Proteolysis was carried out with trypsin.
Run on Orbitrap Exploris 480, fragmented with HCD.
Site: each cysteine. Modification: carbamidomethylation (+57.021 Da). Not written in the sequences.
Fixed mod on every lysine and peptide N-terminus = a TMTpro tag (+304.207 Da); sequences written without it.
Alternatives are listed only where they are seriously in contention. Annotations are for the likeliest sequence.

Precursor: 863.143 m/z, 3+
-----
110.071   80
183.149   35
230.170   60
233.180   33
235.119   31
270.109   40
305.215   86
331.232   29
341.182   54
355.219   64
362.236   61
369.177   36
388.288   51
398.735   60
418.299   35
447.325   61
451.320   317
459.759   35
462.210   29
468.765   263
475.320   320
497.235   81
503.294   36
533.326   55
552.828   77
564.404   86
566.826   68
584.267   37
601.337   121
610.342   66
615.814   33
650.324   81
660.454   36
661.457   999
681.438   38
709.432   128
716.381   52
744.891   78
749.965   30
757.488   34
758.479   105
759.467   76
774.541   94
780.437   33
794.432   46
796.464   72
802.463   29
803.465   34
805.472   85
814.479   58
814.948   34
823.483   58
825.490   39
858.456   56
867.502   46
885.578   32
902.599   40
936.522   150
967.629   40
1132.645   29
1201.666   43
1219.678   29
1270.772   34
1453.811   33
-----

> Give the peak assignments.
y1+ +K at 451.320, y2+ +L at 564.404, y3+ +P at 661.457, y3++ at 331.232, y4+ +I at 774.541, y5+ +Q at 902.599, y9+ at 1270.772, b1+ +G at 362.236, b2+ +I at 475.320, b4+ +PH at 709.432, b4++ at 355.219, b5+ +S at 796.464, b5++ at 398.735, b6+ +A at 867.502, b9++ +S[Phospho]PV at 615.814, y5-NH3+ at 885.578, b7-H3PO4+ at 936.522, b7-H3PO4++ at 468.765, b9-H3PO4+ at 1132.645, b9-H3PO4++ at 566.826, b10-H3PO4+ at 1219.678, b10-H3PO4++ at 610.342, b10-H2O++ at 650.324, b12-H3PO4++ at 716.381, b13-H3PO4++ at 744.891, b14-H3PO4++ at 794.432, b15-H3PO4++ at 858.456, a2+ at 447.325, a4+ at 681.438, internal PH at 235.119, internal PDG at 270.109, internal PDGV at 369.177, internal PDGVQ at 497.235, immonium H at 110.071, intact tag at 305.215

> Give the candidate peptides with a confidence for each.
GIPHSAS[Phospho]PVSPDGVQIPLK
ID confidence: near certain
Close rivals: none

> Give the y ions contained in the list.
y1, y2, y3, y4, y5 and y9.